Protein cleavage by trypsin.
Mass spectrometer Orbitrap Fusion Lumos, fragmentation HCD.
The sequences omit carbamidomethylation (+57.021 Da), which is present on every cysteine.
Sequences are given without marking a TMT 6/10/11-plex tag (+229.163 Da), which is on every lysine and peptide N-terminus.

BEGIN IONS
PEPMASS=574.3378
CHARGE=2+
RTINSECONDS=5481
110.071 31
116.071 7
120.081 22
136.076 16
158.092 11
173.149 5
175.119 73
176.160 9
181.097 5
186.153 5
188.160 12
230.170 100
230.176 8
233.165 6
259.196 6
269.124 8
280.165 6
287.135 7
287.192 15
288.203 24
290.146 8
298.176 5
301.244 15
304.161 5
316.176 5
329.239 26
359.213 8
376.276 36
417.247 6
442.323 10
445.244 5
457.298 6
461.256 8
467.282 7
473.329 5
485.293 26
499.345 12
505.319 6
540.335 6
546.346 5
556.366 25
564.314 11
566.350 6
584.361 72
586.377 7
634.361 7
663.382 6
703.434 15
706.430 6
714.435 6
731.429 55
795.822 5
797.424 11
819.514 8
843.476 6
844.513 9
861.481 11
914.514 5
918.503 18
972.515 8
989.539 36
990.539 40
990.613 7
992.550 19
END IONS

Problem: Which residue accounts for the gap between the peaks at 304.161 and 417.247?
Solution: It works out to 113.086, which fits leucine or isoleucine (L/I) (residue mass 113.084).

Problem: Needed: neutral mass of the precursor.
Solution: (m/z − 1.00728) × 2 = 1146.661 Da.

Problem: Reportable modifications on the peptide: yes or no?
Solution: Modifications to report: none.

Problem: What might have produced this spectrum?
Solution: {"GPTVFIER": "near certain"}

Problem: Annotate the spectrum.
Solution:
| m/z | ion |
|---|---|
| 120.081 | immonium F |
| 158.092 | y1-NH3+ |
| 175.119 | y1+ |
| 230.170 | whole tag |
| 259.196 | a1+ |
| 280.165 | internal-PTV-H2O |
| 287.135 | y2-NH3+ |
| 287.192 | b1+ |
| 298.176 | internal-PTV |
| 304.161 | y2+ |
| 417.247 | y3+ |
| 445.244 | internal-PTVF |
| 457.298 | a3+ |
| 467.282 | b3-H2O+ |
| 485.293 | b3+ |
| 556.366 | a4+ |
| 564.314 | y4+ |
| 566.350 | b4-H2O+ |
| 584.361 | b4+ |
| 663.382 | y5+ |
| 703.434 | a5+ |
| 731.429 | b5+ |
| 843.476 | y7-H2O+ |
| 844.513 | b6+ |
| 861.481 | y7+ |